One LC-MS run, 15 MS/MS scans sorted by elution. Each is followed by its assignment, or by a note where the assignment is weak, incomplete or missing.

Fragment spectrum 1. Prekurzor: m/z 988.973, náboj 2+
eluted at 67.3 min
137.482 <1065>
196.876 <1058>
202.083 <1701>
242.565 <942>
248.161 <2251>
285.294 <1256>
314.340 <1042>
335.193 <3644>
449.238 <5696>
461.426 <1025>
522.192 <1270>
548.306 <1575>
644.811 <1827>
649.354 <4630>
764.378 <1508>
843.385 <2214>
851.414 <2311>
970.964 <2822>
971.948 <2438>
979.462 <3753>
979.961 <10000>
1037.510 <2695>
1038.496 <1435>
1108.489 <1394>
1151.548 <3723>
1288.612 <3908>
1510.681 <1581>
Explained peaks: y2+ +TK 248.16, y3+ +S 335.19, y4+ +N 449.24, y5+ +V 548.31, y6+ +T 649.35, y7+ +D 764.38, y8+ +S 851.41, y10+ +SV 1037.51, y11+ +N 1151.55, y12+ +H 1288.61, y12++ 644.81, b11-NH3+ 1108.49, b15-NH3+ 1510.68, precursor-H2O++ 979.46, precursor-NH3++ 979.96, int(SN) 202.08
Candidates, best first:
#1 QGSNSTLHNSVSDTVNSTK via the M+1 peak (0.95)
PTMs: none
Molecular formula: C78H130N26O34
Bonds covered: 10 of 18
Residues the ladder does not order: Q1-L7, S10-V11, T18-K19

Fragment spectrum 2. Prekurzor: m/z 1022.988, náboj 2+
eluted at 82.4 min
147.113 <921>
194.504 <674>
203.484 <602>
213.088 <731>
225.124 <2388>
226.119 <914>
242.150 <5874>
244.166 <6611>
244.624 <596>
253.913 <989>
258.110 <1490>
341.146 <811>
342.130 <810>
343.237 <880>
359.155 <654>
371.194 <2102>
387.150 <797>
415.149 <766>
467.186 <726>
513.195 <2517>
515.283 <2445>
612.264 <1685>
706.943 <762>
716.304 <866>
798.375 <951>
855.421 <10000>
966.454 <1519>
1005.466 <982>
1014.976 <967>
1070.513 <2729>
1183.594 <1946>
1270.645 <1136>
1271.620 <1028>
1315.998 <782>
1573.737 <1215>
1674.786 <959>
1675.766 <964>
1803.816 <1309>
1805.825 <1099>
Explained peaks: y1+ +K 147.11, y2+ +P 244.17, y3+ +V 343.24, y5+ +GD 515.28, y8+ +PQN[Deamidated] 855.42, y10+ +SQ 1070.51, y11+ +L 1183.59, y15+ 1573.74, y16+ +T 1674.79, y17+ +E 1803.82, y18++ +Q 966.45, b2+ +LQ 242.15, b3+ +E 371.19, b2-NH3+ 225.12, int(QP) 226.12, int(QE) 258.11, int(PQN[Deamidated]) 341.15, int(QET) 359.16, int(N[Deamidated]GDV) 387.15, int(PQN[Deamidated]GD) 513.20, int(PQN[Deamidated]GDV) 612.26
Candidates, best first:
#1 LQETSDTSLSQPQN[Deamidated]GDVPK (0.95)
PTMs: deamidation on N14
Molecular formula: C84H137N23O36
Bonds covered: 11 of 18
Residues the ladder does not order: S5-S8, S10-Q11, P12-N14, G15-D16

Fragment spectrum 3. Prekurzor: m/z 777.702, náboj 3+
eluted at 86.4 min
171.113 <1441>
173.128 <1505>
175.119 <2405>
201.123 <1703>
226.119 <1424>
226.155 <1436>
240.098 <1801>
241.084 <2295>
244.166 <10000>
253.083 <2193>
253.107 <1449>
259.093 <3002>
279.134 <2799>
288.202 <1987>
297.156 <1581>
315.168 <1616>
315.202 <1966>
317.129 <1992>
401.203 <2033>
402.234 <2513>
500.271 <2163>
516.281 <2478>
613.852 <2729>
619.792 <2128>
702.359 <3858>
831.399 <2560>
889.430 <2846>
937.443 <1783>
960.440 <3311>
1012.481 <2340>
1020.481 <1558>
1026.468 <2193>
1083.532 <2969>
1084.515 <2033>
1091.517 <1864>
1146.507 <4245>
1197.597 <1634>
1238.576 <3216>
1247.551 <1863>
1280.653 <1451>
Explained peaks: y2+ +PK 244.17, y3+ +A 315.20, y4+ +S 402.23, y5+ +N 516.28, y6+ +W 702.36, y7+ +E 831.40, y8+ +E 960.44, y10+ +GE 1146.51, y11+ +T 1247.55, b11+ 1083.53, y2-H2O+ 226.16
Candidates, best first:
#1 KAGLGPTEEEATGEEEWNSAPK via the M+1 peak (0.90)
PTMs: none
Molecular formula: C99H152N26O39
Bonds covered: 9 of 21
Residues the ladder does not order: K1-A11, G13-E14, P21-K22

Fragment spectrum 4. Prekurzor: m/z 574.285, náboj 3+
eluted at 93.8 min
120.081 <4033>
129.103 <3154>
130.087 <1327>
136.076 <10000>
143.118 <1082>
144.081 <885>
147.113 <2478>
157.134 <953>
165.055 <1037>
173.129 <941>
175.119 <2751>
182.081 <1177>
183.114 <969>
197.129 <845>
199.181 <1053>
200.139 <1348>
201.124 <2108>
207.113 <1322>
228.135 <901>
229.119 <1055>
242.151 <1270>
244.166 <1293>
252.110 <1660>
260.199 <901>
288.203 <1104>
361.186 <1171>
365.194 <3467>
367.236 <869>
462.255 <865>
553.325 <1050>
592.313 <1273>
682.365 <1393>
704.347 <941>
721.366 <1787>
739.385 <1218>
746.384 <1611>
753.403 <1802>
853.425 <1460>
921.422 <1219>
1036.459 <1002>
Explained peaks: y1+ +K 147.11, y2+ +I 260.20, y5+ +SNM 592.31, y6+ +F 739.39, y7+ +N 853.43, b2+ +NH 252.11, b3+ +L 365.19, b4+ +P 462.26, b6+ +QN 704.35, y1-H2O+ 129.10, y1-NH3+ 130.09, y6-H2O+ 721.37, y6-H2O++ 361.19, imm. F 120.08, imm. Y 136.08
Candidates, best first:
#1 NHLPQNYNFSNMIK via the M+1 peak (0.99)
PTMs: none
Molecular formula: C76H114N22O22S
Bonds covered: 9 of 13
Residues the ladder does not order: N1-H2, Q5-N6, S10-M12

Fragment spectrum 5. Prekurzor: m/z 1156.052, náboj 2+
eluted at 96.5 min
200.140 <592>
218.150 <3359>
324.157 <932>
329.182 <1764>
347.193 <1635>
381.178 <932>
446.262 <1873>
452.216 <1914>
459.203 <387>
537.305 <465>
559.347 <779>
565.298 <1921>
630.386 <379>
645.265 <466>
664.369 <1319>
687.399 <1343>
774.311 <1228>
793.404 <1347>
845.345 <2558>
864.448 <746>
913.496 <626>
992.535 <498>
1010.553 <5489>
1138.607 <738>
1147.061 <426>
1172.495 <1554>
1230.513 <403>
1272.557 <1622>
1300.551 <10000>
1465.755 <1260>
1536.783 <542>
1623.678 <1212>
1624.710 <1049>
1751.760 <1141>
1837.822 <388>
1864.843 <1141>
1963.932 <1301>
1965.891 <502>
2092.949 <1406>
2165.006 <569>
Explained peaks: y2+ +AK 218.15, y3+ +E 347.19, y4+ +V 446.26, y5+ +L 559.35, y6+ +A 630.39, y7+ +G 687.40, y9+ +PE 913.50, y10+ +P 1010.55, y12+ +GA 1138.61, y15+ +PTE 1465.76, y16+ +A 1536.78, b11+ 1230.51, b15+ 1624.71, b21+ 2165.01, y2-H2O+ 200.14, y3-H2O+ 329.18, y10-H2O+ 992.54, precursor-H2O++ 1147.06, int(PPE) 324.16, int(PPEG) 381.18, int(PPEGA) 452.22, int(PPEGAL) 565.30
Candidates, best first:
#1 [Carbamyl]-MERGEEAPTEGAPPEGALVEAK (0.75)
#2 anything else (0.25)

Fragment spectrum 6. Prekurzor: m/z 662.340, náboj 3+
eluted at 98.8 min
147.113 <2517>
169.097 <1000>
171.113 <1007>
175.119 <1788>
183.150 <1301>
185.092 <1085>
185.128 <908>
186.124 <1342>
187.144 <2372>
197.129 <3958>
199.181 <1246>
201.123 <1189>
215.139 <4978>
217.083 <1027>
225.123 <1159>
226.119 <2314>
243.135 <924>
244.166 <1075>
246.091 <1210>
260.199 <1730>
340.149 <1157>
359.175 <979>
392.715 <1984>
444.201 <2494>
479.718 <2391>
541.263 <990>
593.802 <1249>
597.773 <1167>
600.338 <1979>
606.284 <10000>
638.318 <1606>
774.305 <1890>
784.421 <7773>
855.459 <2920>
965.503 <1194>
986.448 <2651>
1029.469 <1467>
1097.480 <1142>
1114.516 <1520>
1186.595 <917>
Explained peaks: y1+ +K 147.11, y2+ +P 244.17, y6+ 600.34, y8+ +PS 784.42, y8++ 392.72, y9+ +A 855.46, b7+ 774.31, b10+ +LAA 1029.47, int(PSPTSA) 541.26
Candidates, best first:
#1 MDQEQAALAAVAPSPTSAPK via the M+2 peak (0.90)
PTMs: none
Molecular formula: C84H139N23O30S
Bonds covered: 7 of 19
Residues the ladder does not order: M1-A7, L8-A10, P13-S14, P15-A18

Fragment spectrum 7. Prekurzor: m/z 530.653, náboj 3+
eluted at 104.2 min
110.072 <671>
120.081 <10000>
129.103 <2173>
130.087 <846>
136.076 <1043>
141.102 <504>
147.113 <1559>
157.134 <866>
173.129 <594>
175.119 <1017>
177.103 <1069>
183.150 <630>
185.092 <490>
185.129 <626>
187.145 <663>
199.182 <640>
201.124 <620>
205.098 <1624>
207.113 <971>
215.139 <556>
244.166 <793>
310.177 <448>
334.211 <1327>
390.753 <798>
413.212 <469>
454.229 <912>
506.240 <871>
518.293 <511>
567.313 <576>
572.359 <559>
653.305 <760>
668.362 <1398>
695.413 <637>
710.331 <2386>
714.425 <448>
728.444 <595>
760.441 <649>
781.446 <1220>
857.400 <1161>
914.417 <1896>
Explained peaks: y1+ +K 147.11, y2+ +Y 310.18, y4+ +GS 454.23, y5+ +I 567.31, y6+ +T 668.36, y7+ +L 781.45, b6+ 695.41, y1-H2O+ 129.10, y1-NH3+ 130.09, a2+ 183.15, imm. Y 136.08
Candidates, best first:
#1 IPEKNILLTIGSYK via the M+1 peak (0.99)
PTMs: none
Molecular formula: C74H125N17O21
Bonds covered: 7 of 13
Residues the ladder does not order: I1-I6, G11-S12

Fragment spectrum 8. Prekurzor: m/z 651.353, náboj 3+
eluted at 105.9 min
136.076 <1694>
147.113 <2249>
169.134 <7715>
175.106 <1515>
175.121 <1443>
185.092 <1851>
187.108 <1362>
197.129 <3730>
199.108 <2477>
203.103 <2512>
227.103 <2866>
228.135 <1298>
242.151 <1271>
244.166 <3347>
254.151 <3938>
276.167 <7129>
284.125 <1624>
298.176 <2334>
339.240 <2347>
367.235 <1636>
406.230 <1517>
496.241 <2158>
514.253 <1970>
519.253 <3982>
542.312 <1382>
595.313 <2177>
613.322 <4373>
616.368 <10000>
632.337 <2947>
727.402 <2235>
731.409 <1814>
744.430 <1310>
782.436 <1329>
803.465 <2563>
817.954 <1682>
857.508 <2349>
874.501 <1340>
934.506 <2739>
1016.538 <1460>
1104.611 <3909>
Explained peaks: y1+ +K 147.11, y4+ +TSA 406.23, y6+ +PL 616.37, y7+ +Q 744.43, y8+ +L 857.51, y10++ +PE 542.31, b2+ +TP 199.11, b5+ +ESV 514.25, b6+ +V 613.32, y7-NH3+ 727.40, b5-H2O+ 496.24, b6-H2O+ 595.31, int(GPE) 284.13, int(VPT) 298.18
Candidates, best first:
#1 TPESVVPTGPELQPLTSAK via the M+1 peak (0.99)
PTMs: none
Molecular formula: C86H143N21O30
Bonds covered: 9 of 18
Residues the ladder does not order: T1-P2, E3-V5, P7-G9, P10-E11, P14-L15, T16-A18

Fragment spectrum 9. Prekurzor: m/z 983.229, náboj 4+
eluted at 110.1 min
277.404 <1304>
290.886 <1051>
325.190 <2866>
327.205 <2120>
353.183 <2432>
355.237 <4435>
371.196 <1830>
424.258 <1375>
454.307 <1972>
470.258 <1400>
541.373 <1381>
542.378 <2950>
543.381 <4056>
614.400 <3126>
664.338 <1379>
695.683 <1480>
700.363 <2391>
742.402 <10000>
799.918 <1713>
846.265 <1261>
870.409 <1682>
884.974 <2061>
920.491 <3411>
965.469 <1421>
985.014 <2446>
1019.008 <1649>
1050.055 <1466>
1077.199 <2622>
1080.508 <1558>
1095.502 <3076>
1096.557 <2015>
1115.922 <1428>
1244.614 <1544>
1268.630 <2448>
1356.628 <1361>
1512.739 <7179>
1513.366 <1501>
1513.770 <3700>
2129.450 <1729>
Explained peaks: y5+ 614.40, y13++ 742.40, y14++ +D 799.92, y16++ +AV 884.97, y17++ +A 920.49, y18++ +E 985.01, b4+ 371.20, b5+ +V 470.26, b7+ +TE 700.36, b11+ 1096.56, b4-H2O+ 353.18, int(PTK) 327.21
Candidates, best first:
#1 EAGIVTEPLGEMVDSSGASEEAAVDPGSVREEDIPTKR via the M+2 peak (0.90)
PTMs: none
Molecular formula: C163H267N45O65S
Bonds covered: 10 of 37
Residues the ladder does not order: E1-I4, T6-E7, P8-E11, M12-E20, A23-V24, P26-D33, I34-R38

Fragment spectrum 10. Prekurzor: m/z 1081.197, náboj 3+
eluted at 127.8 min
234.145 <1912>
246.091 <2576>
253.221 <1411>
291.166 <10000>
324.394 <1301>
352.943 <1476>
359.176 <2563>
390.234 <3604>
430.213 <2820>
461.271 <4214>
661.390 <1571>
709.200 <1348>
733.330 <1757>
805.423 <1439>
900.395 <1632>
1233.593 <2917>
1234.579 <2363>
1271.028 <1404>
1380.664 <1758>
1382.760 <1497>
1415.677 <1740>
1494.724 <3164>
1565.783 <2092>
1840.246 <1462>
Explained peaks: y2+ +SK 234.15, y3+ +G 291.17, y4+ +V 390.23, y5+ +A 461.27, y7+ +SL 661.39, y12+ 1233.59, y13+ +F 1380.66, y14+ +N 1494.72, y15+ +A 1565.78, b2+ +MN 246.09, b3+ +L 359.18, b4+ +A 430.21, b15+ 1415.68, b9-H2O+ 900.40
Candidates, best first:
#1 MNLASQSGEAGAGQLLFANFNQDNTSLAVGSK via the M+1 peak (0.90)
PTMs: none
Molecular formula: C137H218N40O49S
Bonds covered: 13 of 31
Residues the ladder does not order: M1-N2, S5-L15, L16-F17, N21-T25, S26-L27, S31-K32

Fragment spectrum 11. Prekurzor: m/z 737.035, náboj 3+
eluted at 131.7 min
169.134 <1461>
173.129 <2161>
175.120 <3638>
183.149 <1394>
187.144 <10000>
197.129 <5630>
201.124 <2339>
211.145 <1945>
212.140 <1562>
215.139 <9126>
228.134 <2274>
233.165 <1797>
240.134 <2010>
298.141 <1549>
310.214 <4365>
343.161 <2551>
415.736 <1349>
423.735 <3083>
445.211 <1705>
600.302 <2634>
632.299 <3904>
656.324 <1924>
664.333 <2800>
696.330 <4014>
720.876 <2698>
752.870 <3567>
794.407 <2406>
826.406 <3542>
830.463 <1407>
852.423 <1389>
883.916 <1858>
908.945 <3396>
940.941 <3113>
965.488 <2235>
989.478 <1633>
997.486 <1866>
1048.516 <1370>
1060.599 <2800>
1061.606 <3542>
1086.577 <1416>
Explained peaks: y1+ +R 175.12, y7+ 830.46, y7++ 415.74, y11++ 632.30, y12++ +Q 696.33, y13++ +L 752.87, y14++ +F 826.41, y15++ +D 883.92, y16++ +N 940.94, y17++ +L 997.49, b2+ +IT 215.14, y11-CH4SO++ 600.30, y12-CH4SO++ 664.33, y13-CH4SO++ 720.88, y14-CH4SO++ 794.41, y16-CH4SO++ 908.95, y17-CH4SO++ 965.49, b2-H2O+ 197.13, b3-H2O+ 310.21, a2+ 187.14, int(LN) 228.13, int(LND) 343.16
Candidates, best first:
#1 ITLNDFLQGM[Oxidation]NDIRPSAMR via the M+1 peak (0.90)
#2 ITLNDFLQGMNDIRPSAM[Oxidation]R via the M+1 peak (0.10)
The peaks do not settle the modification site.
PTMs: oxidation on M10
Molecular formula: C93H154N28O30S2
Bonds covered: 9 of 18
Residues the ladder does not order: I1-T2, G9-D12, I13-M18

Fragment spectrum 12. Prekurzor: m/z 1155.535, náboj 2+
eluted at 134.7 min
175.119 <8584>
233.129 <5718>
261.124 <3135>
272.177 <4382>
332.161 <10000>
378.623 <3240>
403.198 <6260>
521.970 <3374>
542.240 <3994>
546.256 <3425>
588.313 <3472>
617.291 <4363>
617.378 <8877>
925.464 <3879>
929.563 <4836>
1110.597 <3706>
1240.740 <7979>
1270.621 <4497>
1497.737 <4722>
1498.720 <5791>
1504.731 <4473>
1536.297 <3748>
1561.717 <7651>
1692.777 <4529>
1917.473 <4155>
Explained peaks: y1+ +R 175.12, y4+ +GYM[Oxidation] 542.24, y16+ 1692.78, b5+ 546.26, b6+ +A 617.29, y15-CH4SO+ 1497.74, int(PYA) 332.16, int(PYAA) 403.20
Candidates, best first:
#1 DVPYAAMGGLTGFSSLAEGYM[Oxidation]R via the M+1 peak (0.90)
PTMs: oxidation on M21
Molecular formula: C101H153N25O33S2
Bonds covered: 4 of 21
Residues the ladder does not order: D1-A5, M7-E18, G19-M21

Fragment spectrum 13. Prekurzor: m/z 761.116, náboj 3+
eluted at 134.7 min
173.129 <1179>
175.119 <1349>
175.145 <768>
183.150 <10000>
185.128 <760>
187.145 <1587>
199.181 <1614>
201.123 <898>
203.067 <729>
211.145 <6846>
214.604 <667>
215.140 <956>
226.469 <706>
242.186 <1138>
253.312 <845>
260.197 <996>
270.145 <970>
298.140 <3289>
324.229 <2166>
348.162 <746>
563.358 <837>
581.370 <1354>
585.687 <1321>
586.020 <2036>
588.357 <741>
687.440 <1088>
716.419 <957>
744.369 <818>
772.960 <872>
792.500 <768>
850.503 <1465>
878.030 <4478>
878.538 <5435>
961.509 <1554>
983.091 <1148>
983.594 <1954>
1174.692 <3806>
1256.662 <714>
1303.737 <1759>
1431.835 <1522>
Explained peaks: y2+ +LK 260.20, y3++ +I 187.15, y6+ +VQS 687.44, y7+ +Y 850.50, y10+ +PNL 1174.69, y11+ +E 1303.74, y12+ +K 1431.84, y12++ 716.42, y13++ +I 772.96, y15++ +PI 878.03, y17++ +PL 983.09, b2+ +DS 203.07, y2-H2O+ 242.19, b3-H2O+ 298.14, int(IPL) 324.23, int(PIIKE) 581.37, y15++ isotope 878.54, y17++ isotope 983.59
Candidates, best first:
#1 DSIPLPIIKEPNLYVQSILK via the M+1 peak (0.99)
PTMs: none
Molecular formula: C107H178N24O30
Bonds covered: 11 of 19
Residues the ladder does not order: D1-S2, P4-L5, P6-I7, P11-L13, V15-S17, L19-K20

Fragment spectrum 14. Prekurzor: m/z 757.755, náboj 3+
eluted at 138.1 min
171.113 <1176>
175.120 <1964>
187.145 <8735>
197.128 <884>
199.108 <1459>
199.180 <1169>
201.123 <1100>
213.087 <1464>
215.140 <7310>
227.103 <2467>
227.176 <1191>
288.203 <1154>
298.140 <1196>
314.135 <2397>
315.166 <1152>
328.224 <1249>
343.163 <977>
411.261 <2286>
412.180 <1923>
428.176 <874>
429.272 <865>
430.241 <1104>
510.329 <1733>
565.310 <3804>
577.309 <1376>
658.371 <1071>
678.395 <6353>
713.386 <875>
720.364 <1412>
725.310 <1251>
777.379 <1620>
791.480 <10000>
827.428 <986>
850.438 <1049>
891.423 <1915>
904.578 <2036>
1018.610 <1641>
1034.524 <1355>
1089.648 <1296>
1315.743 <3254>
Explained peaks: y1+ +R 175.12, y2+ +I 288.20, y4+ +NY 565.31, y5+ +L 678.40, y6+ +L 791.48, y8+ +NI 1018.61, y9+ +A 1089.65, y11+ +PE 1315.74, y11++ 658.37, b2+ +TI 215.14, b3+ +I 328.22, b4+ +T 429.27, b2-H2O+ 197.13, b4-H2O+ 411.26, b5-H2O+ 510.33, a2+ 187.15, int(TP-CO) 171.11, int(TP) 199.11, int(II-CO) 199.18, int(TV) 201.12, int(PD) 213.09, int(PE) 227.10, int(II) 227.18, int(PEA) 298.14, int(PDT) 314.14, int(TVN) 315.17, int(NPDT) 428.18
Candidates, best first:
#1 TIITVNPDTPEANILLNYIR via the M+1 peak (0.98)
PTMs: none
Molecular formula: C102H168N26O32
Bonds covered: 11 of 19
Residues the ladder does not order: T1-I2, V5-T9, P10-E11, N13-I14, N17-Y18

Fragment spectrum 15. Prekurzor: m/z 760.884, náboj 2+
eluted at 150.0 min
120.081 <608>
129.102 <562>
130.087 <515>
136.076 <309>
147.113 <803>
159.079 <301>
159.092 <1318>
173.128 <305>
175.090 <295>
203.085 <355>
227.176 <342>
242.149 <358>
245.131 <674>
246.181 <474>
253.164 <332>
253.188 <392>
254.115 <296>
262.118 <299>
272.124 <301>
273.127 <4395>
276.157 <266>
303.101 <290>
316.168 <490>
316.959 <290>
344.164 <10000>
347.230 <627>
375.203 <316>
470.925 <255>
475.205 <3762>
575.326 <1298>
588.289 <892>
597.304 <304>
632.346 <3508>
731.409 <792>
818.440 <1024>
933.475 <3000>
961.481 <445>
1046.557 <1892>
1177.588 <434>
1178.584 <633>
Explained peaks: y1+ +K 147.11, y2+ +V 246.18, y3+ +T 347.23, y5+ +PM 575.33, y6+ +G 632.35, y7+ +V 731.41, y8+ +S 818.44, y9+ +D 933.48, y10+ +I 1046.56, y11+ +M 1177.59, b2+ +[Formyl]-LM 273.13, b3+ +A 344.16, b4+ +M 475.21, b5+ +I 588.29, y1-H2O+ 129.10, y1-NH3+ 130.09, a2+ 245.13, a3+ 316.17, int(MA-CO) 175.09, int(MA) 203.09, y11+ isotope 1178.58
Candidates, best first:
#1 [Formyl]-LMAMIDSVGPMTVK (0.90)
PTMs: formylation on the N-terminus
Molecular formula: C65H113N15O20S3
Bonds covered: 11 of 13
Residues the ladder does not order: L1-M2, P10-M11

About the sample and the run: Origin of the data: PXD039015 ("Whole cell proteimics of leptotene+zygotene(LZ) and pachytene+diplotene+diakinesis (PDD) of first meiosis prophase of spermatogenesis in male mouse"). The biological material was derived from Mus musculus. The digesting enzyme was trypsin. MS instrument: Q Exactive Plus | fragmentation: HCD.